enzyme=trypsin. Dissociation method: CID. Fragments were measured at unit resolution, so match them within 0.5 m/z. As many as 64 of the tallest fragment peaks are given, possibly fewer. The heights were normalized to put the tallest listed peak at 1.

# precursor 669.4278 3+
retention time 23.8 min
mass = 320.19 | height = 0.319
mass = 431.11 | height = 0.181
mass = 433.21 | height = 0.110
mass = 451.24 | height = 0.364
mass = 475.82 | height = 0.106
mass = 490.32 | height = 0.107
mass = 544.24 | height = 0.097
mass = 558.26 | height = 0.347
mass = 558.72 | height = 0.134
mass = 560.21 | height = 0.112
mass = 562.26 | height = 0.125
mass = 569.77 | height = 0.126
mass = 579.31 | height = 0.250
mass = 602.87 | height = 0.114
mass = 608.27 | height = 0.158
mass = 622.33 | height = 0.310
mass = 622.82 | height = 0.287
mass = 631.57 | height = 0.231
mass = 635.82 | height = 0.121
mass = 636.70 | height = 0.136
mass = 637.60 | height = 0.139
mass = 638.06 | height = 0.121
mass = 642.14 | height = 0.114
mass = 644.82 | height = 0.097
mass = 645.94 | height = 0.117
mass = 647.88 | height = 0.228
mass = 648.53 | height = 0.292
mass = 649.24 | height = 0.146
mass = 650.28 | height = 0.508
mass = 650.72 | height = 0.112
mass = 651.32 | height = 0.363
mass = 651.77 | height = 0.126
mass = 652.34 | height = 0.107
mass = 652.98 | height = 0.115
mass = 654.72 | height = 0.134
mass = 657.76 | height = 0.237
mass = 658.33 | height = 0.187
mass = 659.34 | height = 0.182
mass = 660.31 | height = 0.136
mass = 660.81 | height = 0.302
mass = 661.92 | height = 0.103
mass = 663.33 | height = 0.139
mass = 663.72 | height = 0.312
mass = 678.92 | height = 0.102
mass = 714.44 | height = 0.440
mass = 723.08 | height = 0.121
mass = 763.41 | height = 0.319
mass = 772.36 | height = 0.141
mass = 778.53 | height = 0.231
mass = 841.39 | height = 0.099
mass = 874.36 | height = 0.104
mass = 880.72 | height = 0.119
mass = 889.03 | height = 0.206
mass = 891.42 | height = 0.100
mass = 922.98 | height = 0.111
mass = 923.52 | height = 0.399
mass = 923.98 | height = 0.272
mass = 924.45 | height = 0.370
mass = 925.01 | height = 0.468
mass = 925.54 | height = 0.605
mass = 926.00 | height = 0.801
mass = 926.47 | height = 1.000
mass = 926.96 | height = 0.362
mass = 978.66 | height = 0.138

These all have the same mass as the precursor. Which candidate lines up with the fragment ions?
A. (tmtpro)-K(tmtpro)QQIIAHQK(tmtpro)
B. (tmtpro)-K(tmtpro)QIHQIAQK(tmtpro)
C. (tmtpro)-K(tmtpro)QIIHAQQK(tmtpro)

B, peptide (tmtpro)-K(tmtpro)QIHQIAQK(tmtpro).

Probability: 0.99
Identified fragments: y3 = 650.28 | b7++ = 714.44 | y1 = 451.24 | b4++ = 558.26 | y4 = 763.41 | precursor-H2O+++ = 663.72 | b5++ = 622.33 | y2 = 579.31 | b8++ = 778.53 | b3 = 978.66 | y1-H2O or b2++ = 433.21 | b6++ = 678.92 | y5 = 891.42